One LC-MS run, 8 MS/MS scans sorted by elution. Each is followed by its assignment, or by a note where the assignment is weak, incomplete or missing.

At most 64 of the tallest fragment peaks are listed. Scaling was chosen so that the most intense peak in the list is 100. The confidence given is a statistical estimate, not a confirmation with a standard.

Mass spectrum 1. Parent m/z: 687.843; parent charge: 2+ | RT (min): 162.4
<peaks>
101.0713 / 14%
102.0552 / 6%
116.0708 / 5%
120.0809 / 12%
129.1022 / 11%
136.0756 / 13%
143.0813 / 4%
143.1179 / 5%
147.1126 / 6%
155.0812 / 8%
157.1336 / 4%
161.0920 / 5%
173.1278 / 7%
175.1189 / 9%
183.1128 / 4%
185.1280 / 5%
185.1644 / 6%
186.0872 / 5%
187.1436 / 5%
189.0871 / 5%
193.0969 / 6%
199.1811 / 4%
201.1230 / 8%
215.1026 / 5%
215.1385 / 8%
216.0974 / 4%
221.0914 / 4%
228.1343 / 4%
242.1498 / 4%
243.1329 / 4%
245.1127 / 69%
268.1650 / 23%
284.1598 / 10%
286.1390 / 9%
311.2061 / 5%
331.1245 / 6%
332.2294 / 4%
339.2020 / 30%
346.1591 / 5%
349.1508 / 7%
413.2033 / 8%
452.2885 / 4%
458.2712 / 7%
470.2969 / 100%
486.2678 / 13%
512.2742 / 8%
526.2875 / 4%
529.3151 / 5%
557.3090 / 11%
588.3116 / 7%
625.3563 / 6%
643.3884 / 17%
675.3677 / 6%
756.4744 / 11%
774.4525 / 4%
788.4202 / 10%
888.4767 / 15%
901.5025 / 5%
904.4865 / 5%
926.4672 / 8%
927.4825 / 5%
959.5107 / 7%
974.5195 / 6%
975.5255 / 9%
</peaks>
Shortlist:
- IPSDIVFEQTPE (0.80)
Peak labels:
<peaks>
101.0713 / 14% "Imm-Q"
102.0552 / 6% "Imm-E"
116.0708 / 5% "?"
120.0809 / 12% "Imm-F"
129.1022 / 11% "?"
136.0756 / 13% "?"
143.0813 / 4% "?"
143.1179 / 5% "?"
147.1126 / 6% "?"
155.0812 / 8% "?"
157.1336 / 4% "?"
161.0920 / 5% "?"
173.1278 / 7% "?"
175.1189 / 9% "?"
183.1128 / 4% "?"
185.1280 / 5% "?"
185.1644 / 6% "?"
186.0872 / 5% "?"
187.1436 / 5% "?"
189.0871 / 5% "?"
193.0969 / 6% "?"
199.1811 / 4% "?"
201.1230 / 8% "?"
215.1026 / 5% "?"
215.1385 / 8% "?"
216.0974 / 4% "?"
221.0914 / 4% "?"
228.1343 / 4% "?"
242.1498 / 4% "?"
243.1329 / 4% "?"
245.1127 / 69% "y2"
268.1650 / 23% "?"
284.1598 / 10% "?"
286.1390 / 9% "?"
311.2061 / 5% "?"
331.1245 / 6% "?"
332.2294 / 4% "?"
339.2020 / 30% "?"
346.1591 / 5% "y3"
349.1508 / 7% "?"
413.2033 / 8% "b4"
452.2885 / 4% "?"
458.2712 / 7% "?"
470.2969 / 100% "?"
486.2678 / 13% "?"
512.2742 / 8% "?"
526.2875 / 4% "b5"
529.3151 / 5% "?"
557.3090 / 11% "?"
588.3116 / 7% "?"
625.3563 / 6% "b6"
643.3884 / 17% "?"
675.3677 / 6% "?"
756.4744 / 11% "?"
774.4525 / 4% "?"
788.4202 / 10% "?"
888.4767 / 15% "?"
901.5025 / 5% "?"
904.4865 / 5% "?"
926.4672 / 8% "?"
927.4825 / 5% "?"
959.5107 / 7% "?"
974.5195 / 6% "?"
975.5255 / 9% "?"
</peaks>

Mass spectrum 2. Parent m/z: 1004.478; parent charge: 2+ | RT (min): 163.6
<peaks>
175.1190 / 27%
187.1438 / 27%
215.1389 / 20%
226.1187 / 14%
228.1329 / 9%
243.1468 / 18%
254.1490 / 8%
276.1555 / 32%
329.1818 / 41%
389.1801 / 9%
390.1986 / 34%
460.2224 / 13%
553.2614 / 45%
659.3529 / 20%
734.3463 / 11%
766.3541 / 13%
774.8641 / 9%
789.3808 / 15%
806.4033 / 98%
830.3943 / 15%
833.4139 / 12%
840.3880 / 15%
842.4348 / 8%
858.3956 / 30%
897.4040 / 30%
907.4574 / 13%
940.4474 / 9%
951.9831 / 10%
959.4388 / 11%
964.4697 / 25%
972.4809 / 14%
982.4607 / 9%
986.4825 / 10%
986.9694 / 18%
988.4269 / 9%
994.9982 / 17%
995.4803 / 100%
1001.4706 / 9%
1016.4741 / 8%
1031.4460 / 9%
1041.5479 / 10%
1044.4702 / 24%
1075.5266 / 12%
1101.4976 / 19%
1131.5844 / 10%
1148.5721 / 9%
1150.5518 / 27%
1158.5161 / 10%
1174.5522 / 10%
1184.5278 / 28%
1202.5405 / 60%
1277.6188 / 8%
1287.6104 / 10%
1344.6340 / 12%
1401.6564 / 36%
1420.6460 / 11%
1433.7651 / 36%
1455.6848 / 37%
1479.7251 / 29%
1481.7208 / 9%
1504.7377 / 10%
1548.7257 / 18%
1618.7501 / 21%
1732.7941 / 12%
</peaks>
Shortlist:
- TLNMFGGHWGTPGVYNKE (0.99)
Bonds covered: 13 of 17; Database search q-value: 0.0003
Peak labels:
<peaks>
175.1190 / 27% "?"
187.1438 / 27% "a2"
215.1389 / 20% "b2"
226.1187 / 14% "?"
228.1329 / 9% "int(LN)"
243.1468 / 18% "int(NK)"
254.1490 / 8% "int(PGV)"
276.1555 / 32% "y2"
329.1818 / 41% "b3"
389.1801 / 9% "?"
390.1986 / 34% "y3"
460.2224 / 13% "b4"
553.2614 / 45% "y4"
659.3529 / 20% "int(PGVYNK)"
734.3463 / 11% "?"
766.3541 / 13% "y14-17^2"
774.8641 / 9% "y14^2"
789.3808 / 15% "y7-17"
806.4033 / 98% "y7"
830.3943 / 15% "a8"
833.4139 / 12% "?"
840.3880 / 15% "y15^2"
842.4348 / 8% "?"
858.3956 / 30% "b8"
897.4040 / 30% "y16^2"
907.4574 / 13% "y8"
940.4474 / 9% "?"
951.9831 / 10% "?"
959.4388 / 11% "?"
964.4697 / 25% "y9"
972.4809 / 14% "?"
982.4607 / 9% "?"
986.4825 / 10% "?"
986.9694 / 18% "?"
988.4269 / 9% "?"
994.9982 / 17% "?"
995.4803 / 100% "?"
1001.4706 / 9% "?"
1016.4741 / 8% "a9"
1031.4460 / 9% "?"
1041.5479 / 10% "?"
1044.4702 / 24% "b9"
1075.5266 / 12% "?"
1101.4976 / 19% "b10"
1131.5844 / 10% "?"
1148.5721 / 9% "?"
1150.5518 / 27% "y10"
1158.5161 / 10% "?"
1174.5522 / 10% "a11"
1184.5278 / 28% "b11-18"
1202.5405 / 60% "b11"
1277.6188 / 8% "?"
1287.6104 / 10% "y11"
1344.6340 / 12% "y12"
1401.6564 / 36% "y13"
1420.6460 / 11% "?"
1433.7651 / 36% "?"
1455.6848 / 37% "b14"
1479.7251 / 29% "?"
1481.7208 / 9% "?"
1504.7377 / 10% "?"
1548.7257 / 18% "y14"
1618.7501 / 21% "b15"
1732.7941 / 12% "b16"
</peaks>

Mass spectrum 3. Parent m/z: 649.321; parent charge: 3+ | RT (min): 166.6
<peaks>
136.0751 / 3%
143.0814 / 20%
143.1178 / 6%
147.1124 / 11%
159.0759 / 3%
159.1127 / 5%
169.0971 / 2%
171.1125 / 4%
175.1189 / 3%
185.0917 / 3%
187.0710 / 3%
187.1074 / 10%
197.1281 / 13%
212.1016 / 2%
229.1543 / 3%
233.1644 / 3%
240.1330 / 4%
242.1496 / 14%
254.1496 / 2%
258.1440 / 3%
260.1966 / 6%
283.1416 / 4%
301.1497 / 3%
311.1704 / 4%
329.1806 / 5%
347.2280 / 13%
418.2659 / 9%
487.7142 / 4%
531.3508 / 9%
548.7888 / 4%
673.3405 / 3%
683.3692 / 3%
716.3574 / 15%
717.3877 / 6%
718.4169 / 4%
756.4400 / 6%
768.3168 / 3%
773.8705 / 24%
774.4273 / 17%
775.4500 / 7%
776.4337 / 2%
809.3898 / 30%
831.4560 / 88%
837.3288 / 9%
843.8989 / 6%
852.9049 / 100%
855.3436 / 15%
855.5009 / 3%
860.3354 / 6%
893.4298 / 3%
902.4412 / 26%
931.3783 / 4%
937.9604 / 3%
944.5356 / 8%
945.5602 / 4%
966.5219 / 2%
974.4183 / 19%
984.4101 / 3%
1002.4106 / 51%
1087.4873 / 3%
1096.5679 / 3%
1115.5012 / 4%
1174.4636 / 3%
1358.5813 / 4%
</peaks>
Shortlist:
- AAVSADSSGSFIGGGELASLK with a sodium ion in place of a proton (+21.982 Da) (unlocalised) (0.90)
Peak labels:
<peaks>
136.0751 / 3% "?"
143.0814 / 20% "b2"
143.1178 / 6% "int(AV-28)"
147.1124 / 11% "y1"
159.0759 / 3% "int(SA)"
159.1127 / 5% "int(VS-28)"
169.0971 / 2% "int(VS-18)"
171.1125 / 4% "int(AV)"
175.1189 / 3% "?"
185.0917 / 3% "?"
187.0710 / 3% "int(GE)"
187.1074 / 10% "int(VS)"
197.1281 / 13% "?"
212.1016 / 2% "?"
229.1543 / 3% "?"
233.1644 / 3% "?"
240.1330 / 4% "int(AVS-18)"
242.1496 / 14% "b3"
254.1496 / 2% "?"
258.1440 / 3% "int(AVS)"
260.1966 / 6% "y2"
283.1416 / 4% "?"
301.1497 / 3% "?"
311.1704 / 4% "b4-18"
329.1806 / 5% "b4"
347.2280 / 13% "y3"
418.2659 / 9% "y4"
487.7142 / 4% "?"
531.3508 / 9% "y5"
548.7888 / 4% "?"
673.3405 / 3% "?"
683.3692 / 3% "?"
716.3574 / 15% "?"
717.3877 / 6% "?"
718.4169 / 4% "?"
756.4400 / 6% "?"
768.3168 / 3% "b9"
773.8705 / 24% "y16^2"
774.4273 / 17% "y8"
775.4500 / 7% "?"
776.4337 / 2% "?"
809.3898 / 30% "y17^2"
831.4560 / 88% "y9"
837.3288 / 9% "b10-18"
843.8989 / 6% "y18-18^2"
852.9049 / 100% "y18^2"
855.3436 / 15% "b10"
855.5009 / 3% "?"
860.3354 / 6% "?"
893.4298 / 3% "y19-18^2"
902.4412 / 26% "y19^2"
931.3783 / 4% "?"
937.9604 / 3% "y20^2"
944.5356 / 8% "y10"
945.5602 / 4% "?"
966.5219 / 2% "?"
974.4183 / 19% "a11"
984.4101 / 3% "b11-18"
1002.4106 / 51% "b11"
1087.4873 / 3% "?"
1096.5679 / 3% "?"
1115.5012 / 4% "b12"
1174.4636 / 3% "?"
1358.5813 / 4% "?"
</peaks>

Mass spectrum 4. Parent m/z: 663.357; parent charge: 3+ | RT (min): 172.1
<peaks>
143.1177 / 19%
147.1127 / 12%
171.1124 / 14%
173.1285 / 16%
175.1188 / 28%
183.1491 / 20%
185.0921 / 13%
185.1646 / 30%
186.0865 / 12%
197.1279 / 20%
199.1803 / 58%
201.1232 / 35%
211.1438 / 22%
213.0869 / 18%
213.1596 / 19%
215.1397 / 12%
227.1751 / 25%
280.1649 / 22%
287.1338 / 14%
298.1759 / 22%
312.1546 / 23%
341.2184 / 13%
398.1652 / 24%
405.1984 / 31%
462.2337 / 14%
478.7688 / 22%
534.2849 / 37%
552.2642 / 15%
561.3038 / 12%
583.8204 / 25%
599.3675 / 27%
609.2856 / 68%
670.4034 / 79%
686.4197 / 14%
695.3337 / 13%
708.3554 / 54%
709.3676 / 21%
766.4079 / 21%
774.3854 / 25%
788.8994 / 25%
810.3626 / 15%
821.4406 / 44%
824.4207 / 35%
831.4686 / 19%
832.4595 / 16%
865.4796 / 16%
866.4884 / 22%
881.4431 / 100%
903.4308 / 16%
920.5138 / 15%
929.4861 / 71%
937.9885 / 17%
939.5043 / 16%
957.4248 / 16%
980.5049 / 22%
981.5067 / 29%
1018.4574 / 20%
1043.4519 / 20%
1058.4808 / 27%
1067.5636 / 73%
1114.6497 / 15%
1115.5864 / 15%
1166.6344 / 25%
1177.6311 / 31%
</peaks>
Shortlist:
- LLNAC(cam)LDRVTEVTDQLK (0.60)
Peak labels:
<peaks>
143.1177 / 19% "?"
147.1127 / 12% "y1"
171.1124 / 14% "?"
173.1285 / 16% "?"
175.1188 / 28% "?"
183.1491 / 20% "?"
185.0921 / 13% "?"
185.1646 / 30% "?"
186.0865 / 12% "?"
197.1279 / 20% "?"
199.1803 / 58% "a2"
201.1232 / 35% "?"
211.1438 / 22% "?"
213.0869 / 18% "?"
213.1596 / 19% "?"
215.1397 / 12% "?"
227.1751 / 25% "b2"
280.1649 / 22% "?"
287.1338 / 14% "?"
298.1759 / 22% "?"
312.1546 / 23% "?"
341.2184 / 13% "b3"
398.1652 / 24% "?"
405.1984 / 31% "?"
462.2337 / 14% "?"
478.7688 / 22% "?"
534.2849 / 37% "?"
552.2642 / 15% "?"
561.3038 / 12% "?"
583.8204 / 25% "?"
599.3675 / 27% "?"
609.2856 / 68% "?"
670.4034 / 79% "?"
686.4197 / 14% "?"
695.3337 / 13% "?"
708.3554 / 54% "?"
709.3676 / 21% "?"
766.4079 / 21% "?"
774.3854 / 25% "?"
788.8994 / 25% "y13^2"
810.3626 / 15% "?"
821.4406 / 44% "?"
824.4207 / 35% "y14^2"
831.4686 / 19% "?"
832.4595 / 16% "?"
865.4796 / 16% "?"
866.4884 / 22% "?"
881.4431 / 100% "y15^2"
903.4308 / 16% "?"
920.5138 / 15% "?"
929.4861 / 71% "?"
937.9885 / 17% "y16^2"
939.5043 / 16% "?"
957.4248 / 16% "?"
980.5049 / 22% "?"
981.5067 / 29% "?"
1018.4574 / 20% "?"
1043.4519 / 20% "?"
1058.4808 / 27% "?"
1067.5636 / 73% "?"
1114.6497 / 15% "?"
1115.5864 / 15% "?"
1166.6344 / 25% "?"
1177.6311 / 31% "?"
</peaks>

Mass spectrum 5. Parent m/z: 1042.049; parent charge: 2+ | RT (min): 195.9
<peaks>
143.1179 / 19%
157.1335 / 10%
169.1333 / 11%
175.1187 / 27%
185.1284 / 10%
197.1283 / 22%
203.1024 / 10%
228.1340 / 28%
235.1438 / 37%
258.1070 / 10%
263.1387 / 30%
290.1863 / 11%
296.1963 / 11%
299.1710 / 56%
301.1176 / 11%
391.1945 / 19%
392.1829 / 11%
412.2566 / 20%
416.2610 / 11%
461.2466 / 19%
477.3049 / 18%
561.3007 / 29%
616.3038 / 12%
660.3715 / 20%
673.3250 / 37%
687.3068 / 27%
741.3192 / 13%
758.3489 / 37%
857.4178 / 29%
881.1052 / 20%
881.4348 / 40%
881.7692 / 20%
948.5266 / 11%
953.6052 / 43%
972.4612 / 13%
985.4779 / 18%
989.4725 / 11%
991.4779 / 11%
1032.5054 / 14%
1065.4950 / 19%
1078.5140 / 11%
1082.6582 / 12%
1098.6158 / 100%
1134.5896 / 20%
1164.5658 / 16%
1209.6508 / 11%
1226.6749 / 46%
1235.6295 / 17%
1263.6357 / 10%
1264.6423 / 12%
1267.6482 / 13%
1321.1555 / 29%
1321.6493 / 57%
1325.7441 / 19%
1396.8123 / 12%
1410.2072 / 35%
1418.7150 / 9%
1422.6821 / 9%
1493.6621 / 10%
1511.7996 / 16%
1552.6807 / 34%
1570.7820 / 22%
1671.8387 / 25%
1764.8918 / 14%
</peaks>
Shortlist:
- (cam)-LGAIC(cam)DAVQPDLIVGIESR (0.70)
Peak labels:
<peaks>
143.1179 / 19% "a1"
157.1335 / 10% "int(AI-28)"
169.1333 / 11% "?"
175.1187 / 27% "y1"
185.1284 / 10% "int(AI)"
197.1283 / 22% "?"
203.1024 / 10% "?"
228.1340 / 28% "b2"
235.1438 / 37% "?"
258.1070 / 10% "?"
263.1387 / 30% "?"
290.1863 / 11% "?"
296.1963 / 11% "?"
299.1710 / 56% "b3"
301.1176 / 11% "?"
391.1945 / 19% "y3"
392.1829 / 11% "?"
412.2566 / 20% "b4"
416.2610 / 11% "?"
461.2466 / 19% "?"
477.3049 / 18% "?"
561.3007 / 29% "y5"
616.3038 / 12% "?"
660.3715 / 20% "y6"
673.3250 / 37% "?"
687.3068 / 27% "b6"
741.3192 / 13% "?"
758.3489 / 37% "b7"
857.4178 / 29% "b8"
881.1052 / 20% "?"
881.4348 / 40% "?"
881.7692 / 20% "?"
948.5266 / 11% "?"
953.6052 / 43% "?"
972.4612 / 13% "?"
985.4779 / 18% "b9"
989.4725 / 11% "?"
991.4779 / 11% "?"
1032.5054 / 14% "?"
1065.4950 / 19% "b10-17"
1078.5140 / 11% "?"
1082.6582 / 12% "?"
1098.6158 / 100% "y10"
1134.5896 / 20% "?"
1164.5658 / 16% "?"
1209.6508 / 11% "y11-17"
1226.6749 / 46% "y11"
1235.6295 / 17% "?"
1263.6357 / 10% "?"
1264.6423 / 12% "?"
1267.6482 / 13% "?"
1321.1555 / 29% "?"
1321.6493 / 57% "?"
1325.7441 / 19% "y12"
1396.8123 / 12% "?"
1410.2072 / 35% "?"
1418.7150 / 9% "?"
1422.6821 / 9% "?"
1493.6621 / 10% "?"
1511.7996 / 16% "y14"
1552.6807 / 34% "?"
1570.7820 / 22% "?"
1671.8387 / 25% "y15"
1764.8918 / 14% "?"
</peaks>

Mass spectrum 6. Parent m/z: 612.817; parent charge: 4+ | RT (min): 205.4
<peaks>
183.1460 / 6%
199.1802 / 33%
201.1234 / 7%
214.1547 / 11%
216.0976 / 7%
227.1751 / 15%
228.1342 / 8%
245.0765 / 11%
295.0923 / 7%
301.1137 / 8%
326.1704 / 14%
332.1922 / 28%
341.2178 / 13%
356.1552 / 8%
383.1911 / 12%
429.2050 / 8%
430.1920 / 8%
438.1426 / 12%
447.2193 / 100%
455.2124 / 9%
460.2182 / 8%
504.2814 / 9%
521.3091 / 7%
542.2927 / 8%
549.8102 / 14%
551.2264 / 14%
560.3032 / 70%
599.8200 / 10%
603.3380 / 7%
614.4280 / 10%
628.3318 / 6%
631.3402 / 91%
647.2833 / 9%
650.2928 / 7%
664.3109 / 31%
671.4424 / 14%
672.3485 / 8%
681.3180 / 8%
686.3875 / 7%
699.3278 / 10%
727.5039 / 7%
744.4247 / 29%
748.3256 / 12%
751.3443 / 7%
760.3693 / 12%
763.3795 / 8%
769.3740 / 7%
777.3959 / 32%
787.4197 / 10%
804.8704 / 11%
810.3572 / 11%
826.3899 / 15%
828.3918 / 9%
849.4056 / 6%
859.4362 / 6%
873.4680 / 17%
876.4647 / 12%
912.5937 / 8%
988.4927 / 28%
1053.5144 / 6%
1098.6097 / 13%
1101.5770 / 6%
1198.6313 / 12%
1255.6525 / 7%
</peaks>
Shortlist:
- LINYC(cam)LIVGGTGPLDEWGIAGAR isolated at M+3 (0.75)
Peak labels:
<peaks>
183.1460 / 6% "?"
199.1802 / 33% "a2"
201.1234 / 7% "?"
214.1547 / 11% "?"
216.0976 / 7% "?"
227.1751 / 15% "b2"
228.1342 / 8% "?"
245.0765 / 11% "?"
295.0923 / 7% "?"
301.1137 / 8% "?"
326.1704 / 14% "?"
332.1922 / 28% "?"
341.2178 / 13% "b3"
356.1552 / 8% "?"
383.1911 / 12% "?"
429.2050 / 8% "?"
430.1920 / 8% "?"
438.1426 / 12% "?"
447.2193 / 100% "?"
455.2124 / 9% "?"
460.2182 / 8% "?"
504.2814 / 9% "b4"
521.3091 / 7% "?"
542.2927 / 8% "?"
549.8102 / 14% "?"
551.2264 / 14% "?"
560.3032 / 70% "?"
599.8200 / 10% "?"
603.3380 / 7% "?"
614.4280 / 10% "?"
628.3318 / 6% "?"
631.3402 / 91% "?"
647.2833 / 9% "b5-17"
650.2928 / 7% "?"
664.3109 / 31% "b5"
671.4424 / 14% "?"
672.3485 / 8% "?"
681.3180 / 8% "?"
686.3875 / 7% "?"
699.3278 / 10% "?"
727.5039 / 7% "?"
744.4247 / 29% "?"
748.3256 / 12% "?"
751.3443 / 7% "?"
760.3693 / 12% "b6-17"
763.3795 / 8% "?"
769.3740 / 7% "?"
777.3959 / 32% "b6"
787.4197 / 10% "?"
804.8704 / 11% "?"
810.3572 / 11% "?"
826.3899 / 15% "?"
828.3918 / 9% "?"
849.4056 / 6% "?"
859.4362 / 6% "y8"
873.4680 / 17% "?"
876.4647 / 12% "?"
912.5937 / 8% "?"
988.4927 / 28% "?"
1053.5144 / 6% "?"
1098.6097 / 13% "?"
1101.5770 / 6% "?"
1198.6313 / 12% "?"
1255.6525 / 7% "?"
</peaks>

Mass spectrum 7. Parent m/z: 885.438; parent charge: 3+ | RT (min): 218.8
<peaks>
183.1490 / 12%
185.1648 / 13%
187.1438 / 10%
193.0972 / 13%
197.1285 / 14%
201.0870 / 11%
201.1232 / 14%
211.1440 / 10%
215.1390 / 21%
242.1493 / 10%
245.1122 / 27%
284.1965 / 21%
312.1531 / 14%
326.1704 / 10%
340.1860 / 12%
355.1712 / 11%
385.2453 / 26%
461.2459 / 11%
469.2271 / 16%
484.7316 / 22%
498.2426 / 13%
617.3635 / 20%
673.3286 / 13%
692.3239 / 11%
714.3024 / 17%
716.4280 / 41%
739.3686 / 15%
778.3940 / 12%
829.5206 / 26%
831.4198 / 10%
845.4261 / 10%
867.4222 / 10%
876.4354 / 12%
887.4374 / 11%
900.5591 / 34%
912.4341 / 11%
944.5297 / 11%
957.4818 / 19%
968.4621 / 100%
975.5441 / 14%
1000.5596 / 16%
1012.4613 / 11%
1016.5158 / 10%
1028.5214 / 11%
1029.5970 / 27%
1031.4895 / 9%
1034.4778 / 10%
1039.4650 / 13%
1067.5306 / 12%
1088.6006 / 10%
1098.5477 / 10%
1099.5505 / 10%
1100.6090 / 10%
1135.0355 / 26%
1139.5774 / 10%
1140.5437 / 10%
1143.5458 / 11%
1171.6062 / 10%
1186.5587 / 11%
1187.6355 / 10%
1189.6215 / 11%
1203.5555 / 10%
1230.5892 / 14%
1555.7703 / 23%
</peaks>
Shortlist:
- GLLTPVDLC(cam)EPVEYVPEMIHADR isolated at M+1 (0.90)
Bonds covered: 7 of 22; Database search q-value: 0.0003
Peak labels:
<peaks>
183.1490 / 12% "?"
185.1648 / 13% "?"
187.1438 / 10% "?"
193.0972 / 13% "?"
197.1285 / 14% "?"
201.0870 / 11% "?"
201.1232 / 14% "?"
211.1440 / 10% "?"
215.1390 / 21% "?"
242.1493 / 10% "?"
245.1122 / 27% "?"
284.1965 / 21% "b3"
312.1531 / 14% "int(PVD)"
326.1704 / 10% "int(EPV)"
340.1860 / 12% "?"
355.1712 / 11% "?"
385.2453 / 26% "b4"
461.2459 / 11% "?"
469.2271 / 16% "?"
484.7316 / 22% "y8^2"
498.2426 / 13% "y4"
617.3635 / 20% "?"
673.3286 / 13% "?"
692.3239 / 11% "?"
714.3024 / 17% "?"
716.4280 / 41% "?"
739.3686 / 15% "?"
778.3940 / 12% "?"
829.5206 / 26% "?"
831.4198 / 10% "?"
845.4261 / 10% "?"
867.4222 / 10% "?"
876.4354 / 12% "?"
887.4374 / 11% "?"
900.5591 / 34% "?"
912.4341 / 11% "?"
944.5297 / 11% "?"
957.4818 / 19% "?"
968.4621 / 100% "y8"
975.5441 / 14% "?"
1000.5596 / 16% "?"
1012.4613 / 11% "?"
1016.5158 / 10% "?"
1028.5214 / 11% "?"
1029.5970 / 27% "?"
1031.4895 / 9% "?"
1034.4778 / 10% "?"
1039.4650 / 13% "?"
1067.5306 / 12% "y9"
1088.6006 / 10% "?"
1098.5477 / 10% "b10"
1099.5505 / 10% "b10 iso1"
1100.6090 / 10% "?"
1135.0355 / 26% "y19^2"
1139.5774 / 10% "?"
1140.5437 / 10% "?"
1143.5458 / 11% "?"
1171.6062 / 10% "?"
1186.5587 / 11% "?"
1187.6355 / 10% "?"
1189.6215 / 11% "?"
1203.5555 / 10% "?"
1230.5892 / 14% "y10"
1555.7703 / 23% "y13"
</peaks>

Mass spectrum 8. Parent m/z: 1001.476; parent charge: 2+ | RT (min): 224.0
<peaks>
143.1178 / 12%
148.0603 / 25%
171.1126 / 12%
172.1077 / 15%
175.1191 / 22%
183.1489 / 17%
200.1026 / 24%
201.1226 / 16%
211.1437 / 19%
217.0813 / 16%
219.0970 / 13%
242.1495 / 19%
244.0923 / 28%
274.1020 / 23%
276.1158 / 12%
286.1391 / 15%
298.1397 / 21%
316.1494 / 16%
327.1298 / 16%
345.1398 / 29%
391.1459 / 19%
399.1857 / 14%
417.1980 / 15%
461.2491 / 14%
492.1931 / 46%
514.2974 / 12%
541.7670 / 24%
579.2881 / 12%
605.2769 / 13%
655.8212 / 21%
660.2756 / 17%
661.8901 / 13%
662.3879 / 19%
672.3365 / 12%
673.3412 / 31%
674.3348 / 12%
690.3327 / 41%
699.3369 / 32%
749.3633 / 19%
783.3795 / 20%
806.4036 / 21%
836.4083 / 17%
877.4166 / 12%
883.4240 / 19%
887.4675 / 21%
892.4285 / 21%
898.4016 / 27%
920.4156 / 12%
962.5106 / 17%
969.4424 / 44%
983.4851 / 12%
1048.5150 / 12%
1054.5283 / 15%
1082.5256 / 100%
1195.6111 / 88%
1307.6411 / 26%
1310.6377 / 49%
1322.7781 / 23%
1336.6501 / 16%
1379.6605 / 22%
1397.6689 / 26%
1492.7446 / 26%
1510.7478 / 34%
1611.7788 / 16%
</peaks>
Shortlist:
- LQAEHGFDALIDSLTDGAE (0.99)
Bonds covered: 14 of 18; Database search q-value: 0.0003
Peak labels:
<peaks>
143.1178 / 12% "?"
148.0603 / 25% "y1"
171.1126 / 12% "?"
172.1077 / 15% "int(QA-28)"
175.1191 / 22% "?"
183.1489 / 17% "?"
200.1026 / 24% "int(QA)"
201.1226 / 16% "int(SL)"
211.1437 / 19% "?"
217.0813 / 16% "int(TD)"
219.0970 / 13% "y2"
242.1495 / 19% "b2"
244.0923 / 28% "int(DGA)"
274.1020 / 23% "int(TDG)"
276.1158 / 12% "y3"
286.1391 / 15% "?"
298.1397 / 21% "int(IDS-18)"
316.1494 / 16% "int(IDS)"
327.1298 / 16% "?"
345.1398 / 29% "int(TDGA)"
391.1459 / 19% "y4"
399.1857 / 14% "?"
417.1980 / 15% "int(DSLT)"
461.2491 / 14% "?"
492.1931 / 46% "y5"
514.2974 / 12% "?"
541.7670 / 24% "b10^2"
579.2881 / 12% "b5"
605.2769 / 13% "y6"
655.8212 / 21% "b12^2"
660.2756 / 17% "?"
661.8901 / 13% "?"
662.3879 / 19% "?"
672.3365 / 12% "?"
673.3412 / 31% "?"
674.3348 / 12% "?"
690.3327 / 41% "b13-18^2"
699.3369 / 32% "b13^2"
749.3633 / 19% "?"
783.3795 / 20% "b7"
806.4036 / 21% "b15^2"
836.4083 / 17% "?"
877.4166 / 12% "?"
883.4240 / 19% "b17-18^2"
887.4675 / 21% "?"
892.4285 / 21% "b17^2"
898.4016 / 27% "b8"
920.4156 / 12% "y9"
962.5106 / 17% "?"
969.4424 / 44% "b9"
983.4851 / 12% "?"
1048.5150 / 12% "?"
1054.5283 / 15% "a10"
1082.5256 / 100% "b10"
1195.6111 / 88% "b11"
1307.6411 / 26% "?"
1310.6377 / 49% "b12"
1322.7781 / 23% "?"
1336.6501 / 16% "?"
1379.6605 / 22% "b13-18"
1397.6689 / 26% "b13"
1492.7446 / 26% "b14-18"
1510.7478 / 34% "b14"
1611.7788 / 16% "?"
</peaks>

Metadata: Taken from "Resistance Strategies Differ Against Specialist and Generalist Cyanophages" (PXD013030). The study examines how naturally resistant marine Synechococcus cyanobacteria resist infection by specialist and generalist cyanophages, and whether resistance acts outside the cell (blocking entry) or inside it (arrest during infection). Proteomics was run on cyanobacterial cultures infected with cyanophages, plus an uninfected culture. Sample details: organism: Synechococcus; treatment: cyanophage infection. Enzyme: trypsin. Which instrument and fragmentation? Q Exactive and HCD.